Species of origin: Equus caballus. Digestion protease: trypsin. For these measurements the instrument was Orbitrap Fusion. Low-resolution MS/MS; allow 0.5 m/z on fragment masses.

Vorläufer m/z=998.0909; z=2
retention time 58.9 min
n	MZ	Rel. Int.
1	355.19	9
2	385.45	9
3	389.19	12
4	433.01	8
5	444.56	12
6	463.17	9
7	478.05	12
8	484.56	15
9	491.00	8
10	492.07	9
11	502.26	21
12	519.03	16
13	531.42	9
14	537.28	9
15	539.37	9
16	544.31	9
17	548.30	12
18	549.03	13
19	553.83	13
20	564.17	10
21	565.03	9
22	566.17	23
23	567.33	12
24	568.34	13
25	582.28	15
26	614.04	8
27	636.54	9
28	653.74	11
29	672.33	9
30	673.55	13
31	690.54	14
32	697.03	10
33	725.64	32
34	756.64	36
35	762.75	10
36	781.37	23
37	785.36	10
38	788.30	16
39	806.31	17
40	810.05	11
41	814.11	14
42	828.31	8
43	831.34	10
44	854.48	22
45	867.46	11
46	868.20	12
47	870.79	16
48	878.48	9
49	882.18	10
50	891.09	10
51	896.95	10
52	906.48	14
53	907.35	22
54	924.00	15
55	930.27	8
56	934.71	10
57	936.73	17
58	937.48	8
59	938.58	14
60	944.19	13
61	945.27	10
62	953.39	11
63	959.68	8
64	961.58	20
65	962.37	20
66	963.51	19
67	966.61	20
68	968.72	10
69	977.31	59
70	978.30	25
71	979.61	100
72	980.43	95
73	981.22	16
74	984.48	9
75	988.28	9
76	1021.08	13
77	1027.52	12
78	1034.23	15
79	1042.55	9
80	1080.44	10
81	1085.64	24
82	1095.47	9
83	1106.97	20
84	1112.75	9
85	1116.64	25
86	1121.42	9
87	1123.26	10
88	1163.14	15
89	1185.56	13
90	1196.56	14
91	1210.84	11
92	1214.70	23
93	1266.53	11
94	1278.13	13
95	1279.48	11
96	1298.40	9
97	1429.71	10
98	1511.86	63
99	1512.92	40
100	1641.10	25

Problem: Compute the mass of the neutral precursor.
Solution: Multiplying (m/z − 1.00728) by 2 gives a neutral mass of 1994.167 Da.

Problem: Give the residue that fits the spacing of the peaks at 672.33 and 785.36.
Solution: The gap comes to 113.03. The residue that fits is leucine or isoleucine (L/I), residue mass 113.08.

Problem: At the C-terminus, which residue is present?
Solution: That is lysine (K).

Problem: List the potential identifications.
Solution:
- ALAVEPSLTTQVLGLLLEK (0.99)

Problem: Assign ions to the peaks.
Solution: b4 at 355.19; y3 at 389.19; y4 at 502.26; y6 at 672.33; y14++ at 756.64; b8 at 781.37; y7 at 785.36; y11 at 1214.70; y14 at 1511.86; y14 isotope at 1512.92